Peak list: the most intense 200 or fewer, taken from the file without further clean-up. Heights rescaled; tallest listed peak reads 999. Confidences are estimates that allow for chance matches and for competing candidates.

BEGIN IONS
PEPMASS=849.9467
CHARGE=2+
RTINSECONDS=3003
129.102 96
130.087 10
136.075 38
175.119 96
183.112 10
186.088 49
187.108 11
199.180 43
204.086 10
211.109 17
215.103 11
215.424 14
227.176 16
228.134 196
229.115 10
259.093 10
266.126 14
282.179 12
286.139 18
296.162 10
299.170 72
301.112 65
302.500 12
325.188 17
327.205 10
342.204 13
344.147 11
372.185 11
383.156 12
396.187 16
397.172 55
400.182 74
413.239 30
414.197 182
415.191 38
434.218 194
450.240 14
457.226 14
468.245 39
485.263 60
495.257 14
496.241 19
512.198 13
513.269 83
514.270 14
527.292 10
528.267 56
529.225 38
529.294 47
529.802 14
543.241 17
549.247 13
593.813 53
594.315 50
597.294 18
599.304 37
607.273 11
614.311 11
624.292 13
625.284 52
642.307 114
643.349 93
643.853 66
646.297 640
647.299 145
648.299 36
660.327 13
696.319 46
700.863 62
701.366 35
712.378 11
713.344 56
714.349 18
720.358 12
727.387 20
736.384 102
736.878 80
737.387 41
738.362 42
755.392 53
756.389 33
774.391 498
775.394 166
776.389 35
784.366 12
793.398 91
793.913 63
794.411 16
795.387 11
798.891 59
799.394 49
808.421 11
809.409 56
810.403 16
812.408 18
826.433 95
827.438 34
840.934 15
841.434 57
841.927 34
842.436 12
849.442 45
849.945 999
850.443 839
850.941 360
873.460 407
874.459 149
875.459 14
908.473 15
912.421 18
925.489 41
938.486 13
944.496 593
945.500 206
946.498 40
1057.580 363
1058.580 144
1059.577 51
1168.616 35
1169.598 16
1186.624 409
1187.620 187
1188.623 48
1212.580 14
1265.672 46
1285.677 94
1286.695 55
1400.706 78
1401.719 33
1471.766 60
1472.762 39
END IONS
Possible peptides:
1) LNADVELAVKPDC[+57.0215]VR (near certain, 99%)
PTMs: carbamidomethylation on C13
Elemental formula: C72H123N21O24S
Calculated monoisotopic mass: 1697.8771 Da
Mass error: +1.1 ppm
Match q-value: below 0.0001
Protein: Apolipophorins (100120378, A0A7M7G5E8)
Location: 71-85
Taxon: Nasonia vitripennis
Observed mass: 1697.879 Da
Identified fragments:
y1: 175.119
NA internal: 186.088
DV-CO internal: 187.108
b2-NH3: 211.109
DV internal: 215.103
b2: 228.134
ADV internal: 286.139
b3: 299.170
NAD internal: 301.112
VEL internal: 342.204
DVE internal: 344.147
b4-H2O: 396.187
b4-NH3: 397.172
NADV internal: 400.182
VELA internal: 413.239
b4: 414.197
y3: 434.218
DVEL internal: 457.226
b5-H2O: 495.257
b5-NH3: 496.241
b5: 513.269
b5 isotope: 514.270
y9++: 529.294
y4: 549.247
y10++: 593.813
y10++ isotope: 594.315
a6: 614.311
b6-H2O: 624.292
b6-NH3: 625.284
b6: 642.307
y11++: 643.349
y11++ isotope: 643.853
y5: 646.297
y5 isotope: 647.299
y5 2nd isotope: 648.299
y12++: 700.863
y12++ isotope: 701.366
y13++: 736.384
b7-NH3: 738.362
b7: 755.392
b7 isotope: 756.389
y6: 774.391
y6 isotope: 775.394
y14++: 793.398
b8-H2O: 808.421
b8-NH3: 809.409
b8: 826.433
b8 isotope: 827.438
p-H2O++: 840.934
p-NH3++: 841.434
p++: 849.945
p++ isotope: 850.443
p++ 2nd isotope: 850.941
y7: 873.460
y7 isotope: 874.459
y7 2nd isotope: 875.459
b9-NH3: 908.473
b9: 925.489
y8: 944.496
y8 isotope: 945.500
y8 2nd isotope: 946.498
y9: 1057.580
y9 isotope: 1058.580
y9 2nd isotope: 1059.577
y10-H2O: 1168.616
y10-NH3: 1169.598
y10: 1186.624
y10 isotope: 1187.620
y10 2nd isotope: 1188.623
b12: 1265.672
y12: 1400.706
y12 isotope: 1401.719
y13: 1471.766
y13 isotope: 1472.762

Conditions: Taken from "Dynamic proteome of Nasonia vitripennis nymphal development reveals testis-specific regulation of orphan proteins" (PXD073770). The origin of the sample is Nasonia vitripennis. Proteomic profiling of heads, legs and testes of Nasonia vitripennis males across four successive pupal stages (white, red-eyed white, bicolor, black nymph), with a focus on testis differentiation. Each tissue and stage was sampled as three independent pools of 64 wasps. The protein sample was treated with trypsin for digestion. Data acquired on Q Exactive HF.